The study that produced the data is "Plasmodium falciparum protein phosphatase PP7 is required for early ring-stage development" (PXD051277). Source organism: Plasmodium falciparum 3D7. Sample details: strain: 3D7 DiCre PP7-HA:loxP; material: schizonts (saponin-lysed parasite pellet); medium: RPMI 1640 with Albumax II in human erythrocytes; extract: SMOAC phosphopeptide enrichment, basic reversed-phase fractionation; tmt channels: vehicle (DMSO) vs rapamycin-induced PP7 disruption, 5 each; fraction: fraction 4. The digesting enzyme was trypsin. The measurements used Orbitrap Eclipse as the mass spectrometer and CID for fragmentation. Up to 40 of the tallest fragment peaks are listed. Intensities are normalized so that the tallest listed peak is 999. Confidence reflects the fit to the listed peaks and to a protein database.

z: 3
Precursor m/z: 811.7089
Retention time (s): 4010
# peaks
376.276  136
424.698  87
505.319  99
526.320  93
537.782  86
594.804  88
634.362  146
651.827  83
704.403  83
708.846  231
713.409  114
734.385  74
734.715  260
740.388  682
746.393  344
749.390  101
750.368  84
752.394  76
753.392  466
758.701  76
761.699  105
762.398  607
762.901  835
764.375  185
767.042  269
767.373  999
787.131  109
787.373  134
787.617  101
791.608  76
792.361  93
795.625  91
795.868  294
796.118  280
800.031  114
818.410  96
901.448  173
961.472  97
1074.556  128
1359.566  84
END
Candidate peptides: {"[TMT6plex]-LNS[Phospho]SHIINNNTS[Phospho]DEEK[TMT6plex]": "45%", "[TMT6plex]-LNSS[Phospho]HIINNNTS[Phospho]DEEK[TMT6plex]": "20%", "[TMT6plex]-LNS[Phospho]SHIINNNT[Phospho]SDEEK[TMT6plex]": "20%", "[TMT6plex]-LNSS[Phospho]HIINNNT[Phospho]SDEEK[TMT6plex]": "10%"}
These differ only in where the modification sits.
From protein: SDE2-like domain-containing protein (PF3D7_0603000, C6KSN0); Precursor neutral mass: 2432.105 Da
Explained peaks (best match): 708.846 b10²⁺; 634.362 y3; 376.276 y1; 1074.556 b7; 749.390 y4; 505.319 y2; 961.472 b6; 818.410 y5-H3PO4; 526.320 b3-H3PO4; 594.804 b8²⁺; 424.698 b5²⁺; 537.782 b7²⁺; 750.368 b11-H2O²⁺; 1359.566 y9; 651.827 b9²⁺